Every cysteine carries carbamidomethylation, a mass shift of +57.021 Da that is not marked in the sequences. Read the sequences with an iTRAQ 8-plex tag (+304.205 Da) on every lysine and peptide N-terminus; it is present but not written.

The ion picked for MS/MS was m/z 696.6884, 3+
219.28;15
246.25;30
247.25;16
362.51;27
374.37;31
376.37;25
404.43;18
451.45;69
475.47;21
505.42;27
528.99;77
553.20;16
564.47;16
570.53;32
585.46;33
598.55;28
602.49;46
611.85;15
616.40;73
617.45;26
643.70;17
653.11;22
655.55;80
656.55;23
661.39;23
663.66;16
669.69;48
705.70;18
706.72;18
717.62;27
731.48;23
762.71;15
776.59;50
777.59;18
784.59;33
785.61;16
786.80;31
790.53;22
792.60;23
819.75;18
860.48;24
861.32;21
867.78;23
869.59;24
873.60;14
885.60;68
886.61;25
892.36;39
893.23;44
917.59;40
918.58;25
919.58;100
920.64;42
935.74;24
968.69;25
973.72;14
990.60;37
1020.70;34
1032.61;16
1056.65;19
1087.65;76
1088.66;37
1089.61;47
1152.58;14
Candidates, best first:
1. AEGDIEHM[Oxidation]TEGFK - 99%
Chemical formula: C76[13C]14H142N22[15N]2O30S | Bonds covered: 11 of 12
Annotation:
219.28;15 ?
246.25;30 ?
247.25;16 ?
362.51;27 ?
374.37;31 ?
376.37;25 b1
404.43;18 ?
451.45;69 y1
475.47;21 ?
505.42;27 b2
528.99;77 b7²⁺ or y11³⁺
553.20;16 ?
564.47;16 ?
570.53;32 ?
585.46;33 y7²⁺
598.55;28 y2
602.49;46 b8²⁺
611.85;15 ?
616.40;73 ?
617.45;26 ?
643.70;17 ?
653.11;22 b9²⁺
655.55;80 y3
656.55;23 y3 13C
661.39;23 ?
663.66;16 ?
669.69;48 ?
705.70;18 ?
706.72;18 y9²⁺
717.62;27 b10²⁺
731.48;23 ?
762.71;15 ?
776.59;50 ?
777.59;18 ?
784.59;33 y4
785.61;16 y4 13C
786.80;31 ?
790.53;22 b5
792.60;23 y11²⁺
819.75;18 b12²⁺
860.48;24 ?
861.32;21 ?
867.78;23 ?
869.59;24 ?
873.60;14 ?
885.60;68 y5
886.61;25 y5 13C
892.36;39 ?
893.23;44 ?
917.59;40 ?
918.58;25 ?
919.58;100 b6
920.64;42 b6 13C
935.74;24 ?
968.69;25 ?
973.72;14 ?
990.60;37 ?
1020.70;34 ?
1032.61;16 y6
1056.65;19 b7
1087.65;76 ?
1088.66;37 ?
1089.61;47 ?
1152.58;14 ?

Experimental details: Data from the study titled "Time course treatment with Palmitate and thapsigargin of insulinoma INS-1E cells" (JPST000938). organism=Rattus rattus. The sample: material: INS-1E insulinoma cells; strain: INS-1E. The proteins underwent trypsin digestion. Mass spectrometer: LTQ Orbitrap Velos. Fragmentation method: CID. Fragments were measured at unit resolution, so match them within 0.5 m/z.